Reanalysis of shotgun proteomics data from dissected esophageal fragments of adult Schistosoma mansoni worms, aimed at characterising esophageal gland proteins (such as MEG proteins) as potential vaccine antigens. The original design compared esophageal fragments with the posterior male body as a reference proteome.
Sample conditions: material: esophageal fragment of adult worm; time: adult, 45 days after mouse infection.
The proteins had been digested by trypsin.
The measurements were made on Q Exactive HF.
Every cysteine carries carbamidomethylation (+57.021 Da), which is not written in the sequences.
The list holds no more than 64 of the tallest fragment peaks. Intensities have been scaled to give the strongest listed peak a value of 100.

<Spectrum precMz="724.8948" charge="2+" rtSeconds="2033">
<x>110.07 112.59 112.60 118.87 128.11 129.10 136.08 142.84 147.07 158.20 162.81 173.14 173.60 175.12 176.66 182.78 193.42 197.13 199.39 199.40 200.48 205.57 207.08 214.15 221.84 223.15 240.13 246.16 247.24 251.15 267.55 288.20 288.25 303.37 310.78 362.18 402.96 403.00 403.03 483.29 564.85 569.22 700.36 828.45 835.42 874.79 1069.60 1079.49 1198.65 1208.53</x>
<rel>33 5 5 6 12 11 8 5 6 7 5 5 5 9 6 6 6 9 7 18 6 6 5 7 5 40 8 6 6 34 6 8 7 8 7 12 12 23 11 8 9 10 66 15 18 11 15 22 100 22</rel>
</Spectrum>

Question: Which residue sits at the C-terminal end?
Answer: The residue is arginine (R).

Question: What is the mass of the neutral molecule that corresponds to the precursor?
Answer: That works out to 1447.775 Da: (m/z − 1.00728) × 2.

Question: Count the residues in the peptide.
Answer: 12 residues long.

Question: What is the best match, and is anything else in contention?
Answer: HLELQKPGEELR
Confidence: 99%
Other contenders: none

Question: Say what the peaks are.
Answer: {"imm H": 110.07, "y1": 175.12, "a2": 223.15, "b2": 251.15, "y2": 288.20, "b3-H2O": 362.18, "y6": 700.36, "y7": 828.45, "y9": 1069.60, "y10": 1198.65}